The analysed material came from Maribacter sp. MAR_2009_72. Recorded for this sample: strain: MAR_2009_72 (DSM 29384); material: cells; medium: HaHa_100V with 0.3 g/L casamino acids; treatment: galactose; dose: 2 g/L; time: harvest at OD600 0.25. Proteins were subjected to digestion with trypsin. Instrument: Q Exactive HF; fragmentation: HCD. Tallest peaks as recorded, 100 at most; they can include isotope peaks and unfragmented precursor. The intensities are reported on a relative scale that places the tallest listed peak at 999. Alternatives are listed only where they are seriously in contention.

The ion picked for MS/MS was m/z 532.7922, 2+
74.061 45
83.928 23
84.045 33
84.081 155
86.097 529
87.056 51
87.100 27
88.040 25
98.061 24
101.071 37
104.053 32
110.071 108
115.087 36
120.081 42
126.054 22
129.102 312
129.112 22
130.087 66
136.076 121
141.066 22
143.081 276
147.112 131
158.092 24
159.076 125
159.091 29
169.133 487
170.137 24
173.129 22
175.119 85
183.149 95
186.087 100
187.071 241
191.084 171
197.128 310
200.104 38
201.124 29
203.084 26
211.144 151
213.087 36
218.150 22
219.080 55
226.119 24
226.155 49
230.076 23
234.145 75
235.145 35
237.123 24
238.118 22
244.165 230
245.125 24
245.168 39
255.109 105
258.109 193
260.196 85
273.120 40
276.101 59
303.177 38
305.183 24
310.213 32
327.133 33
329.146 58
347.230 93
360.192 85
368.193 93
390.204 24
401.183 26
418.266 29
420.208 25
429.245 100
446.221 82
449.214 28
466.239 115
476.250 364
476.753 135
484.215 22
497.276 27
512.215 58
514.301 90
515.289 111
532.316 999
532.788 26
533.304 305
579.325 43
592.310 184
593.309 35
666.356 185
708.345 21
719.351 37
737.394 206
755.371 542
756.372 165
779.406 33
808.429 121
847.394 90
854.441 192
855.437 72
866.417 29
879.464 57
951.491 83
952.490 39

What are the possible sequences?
{"IPVYYGQPK": 0.99}

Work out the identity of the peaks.
84.045 imm(Q-NH3), 84.081 imm(K-NH3), 86.097 imm(L/I), 87.100 imm(L/I) 13C, 101.071 imm(Q), 129.102 y1-H2O, 130.087 y1-NH3, 136.076 imm(Y), 147.112 y1, 183.149 a2, 211.144 b2, 226.155 y2-H2O, 244.165 y2, 245.168 y2 13C, 310.213 b3, 360.192 int PVY, 429.245 y4, 476.250 y8 2+, 476.753 y8 2+ 13C, 512.215 int YYGQ, 532.788 precursor 2+, 592.310 y5, 593.309 y5 13C, 755.371 y6, 756.372 y6 13C, 854.441 y7, 855.437 y7 13C, 951.491 y8, 952.490 y8 13C
Apparently also in the isolation window: DAAAASIYGAR [z=2] - 175.119 y1, 187.071 b2, 258.109 b3, 303.177 y3, 329.146 b4, 466.239 y4, 579.325 y5, 666.356 y6, 737.394 y7, 808.429 y8, 879.464 y9